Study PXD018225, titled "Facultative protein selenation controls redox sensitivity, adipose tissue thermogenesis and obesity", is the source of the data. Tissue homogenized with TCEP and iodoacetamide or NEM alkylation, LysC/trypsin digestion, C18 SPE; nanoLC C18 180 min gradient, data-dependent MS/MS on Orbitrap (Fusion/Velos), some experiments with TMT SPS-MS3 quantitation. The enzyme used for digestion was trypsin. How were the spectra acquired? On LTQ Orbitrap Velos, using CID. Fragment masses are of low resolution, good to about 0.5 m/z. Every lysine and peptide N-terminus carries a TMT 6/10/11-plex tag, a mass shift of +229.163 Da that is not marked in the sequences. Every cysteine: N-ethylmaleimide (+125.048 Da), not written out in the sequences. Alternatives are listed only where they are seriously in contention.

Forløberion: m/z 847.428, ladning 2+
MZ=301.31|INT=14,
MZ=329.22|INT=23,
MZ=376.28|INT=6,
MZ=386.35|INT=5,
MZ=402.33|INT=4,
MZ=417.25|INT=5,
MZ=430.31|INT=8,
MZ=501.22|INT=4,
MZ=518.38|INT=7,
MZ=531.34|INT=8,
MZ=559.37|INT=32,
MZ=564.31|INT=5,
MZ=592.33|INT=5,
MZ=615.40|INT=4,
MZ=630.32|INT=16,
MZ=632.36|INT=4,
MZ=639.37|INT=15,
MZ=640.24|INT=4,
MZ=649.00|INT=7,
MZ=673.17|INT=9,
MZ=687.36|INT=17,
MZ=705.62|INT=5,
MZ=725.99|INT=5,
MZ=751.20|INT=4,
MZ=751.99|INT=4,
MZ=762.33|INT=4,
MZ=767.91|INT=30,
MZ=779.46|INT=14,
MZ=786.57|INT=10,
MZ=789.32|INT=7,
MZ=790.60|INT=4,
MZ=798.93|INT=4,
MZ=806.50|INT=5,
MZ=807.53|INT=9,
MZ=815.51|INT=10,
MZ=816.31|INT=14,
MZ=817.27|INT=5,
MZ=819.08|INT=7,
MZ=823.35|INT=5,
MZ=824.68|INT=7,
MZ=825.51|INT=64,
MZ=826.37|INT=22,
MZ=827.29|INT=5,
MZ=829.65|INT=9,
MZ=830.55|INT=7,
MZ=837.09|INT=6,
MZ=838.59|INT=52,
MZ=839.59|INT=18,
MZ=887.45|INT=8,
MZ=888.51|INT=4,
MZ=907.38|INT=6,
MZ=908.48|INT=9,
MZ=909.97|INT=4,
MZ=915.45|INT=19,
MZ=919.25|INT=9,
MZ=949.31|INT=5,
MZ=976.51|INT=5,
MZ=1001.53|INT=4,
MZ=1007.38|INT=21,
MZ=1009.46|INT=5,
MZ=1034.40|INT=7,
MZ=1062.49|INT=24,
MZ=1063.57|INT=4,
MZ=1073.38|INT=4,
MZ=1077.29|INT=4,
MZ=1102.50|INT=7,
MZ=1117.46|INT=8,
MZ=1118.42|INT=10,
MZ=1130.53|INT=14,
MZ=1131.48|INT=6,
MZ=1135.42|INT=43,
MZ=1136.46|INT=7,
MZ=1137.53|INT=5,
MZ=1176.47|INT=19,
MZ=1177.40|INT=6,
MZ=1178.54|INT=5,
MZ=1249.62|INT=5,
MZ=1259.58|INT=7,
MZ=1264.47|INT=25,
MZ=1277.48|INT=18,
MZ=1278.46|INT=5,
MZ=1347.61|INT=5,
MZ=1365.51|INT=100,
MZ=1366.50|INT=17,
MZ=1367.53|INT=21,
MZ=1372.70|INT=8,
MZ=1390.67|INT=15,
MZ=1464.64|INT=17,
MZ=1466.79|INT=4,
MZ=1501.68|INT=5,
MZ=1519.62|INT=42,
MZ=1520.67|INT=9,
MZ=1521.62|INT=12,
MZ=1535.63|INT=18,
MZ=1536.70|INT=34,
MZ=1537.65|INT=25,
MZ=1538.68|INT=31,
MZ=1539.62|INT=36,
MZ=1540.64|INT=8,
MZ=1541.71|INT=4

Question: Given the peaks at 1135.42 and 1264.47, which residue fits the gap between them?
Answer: The gap amounts to 129.05; the matching residue is glutamate (E) at residue mass 129.04.

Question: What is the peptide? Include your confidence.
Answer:
* VTEQCFNTLER 99%

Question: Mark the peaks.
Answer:
301.31 a(1)
329.22 b(1)
402.33 a(2)
417.25 y(3)
430.31 b(2)
501.22 y(4)-NH3
531.34 a(3)
559.37 b(3)
632.36 y(5)
687.36 b(4)
762.33 y(6)-NH3
779.46 y(6)
838.59 parent-H2O 2+
915.45 b(5)
1007.38 y(7)
1034.40 a(6)
1062.49 b(6)
1063.57 b(6) isotope
1117.46 y(8)-H2O
1118.42 y(8)-NH3
1135.42 y(8)
1136.46 y(8) isotope
1176.47 b(7)
1177.40 b(7) isotope
1259.58 b(8)-H2O
1264.47 y(9)
1277.48 b(8)
1278.46 b(8) isotope
1347.61 y(10)-H2O
1365.51 y(10)
1366.50 y(10) isotope
1372.70 b(9)-H2O
1390.67 b(9)
1501.68 b(10)-H2O
1519.62 b(10)
1520.67 b(10) isotope

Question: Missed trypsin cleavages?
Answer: None were missed.

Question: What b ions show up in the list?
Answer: b1, b2, b3, b4, b5, b6, b7, b8, b9 and b10.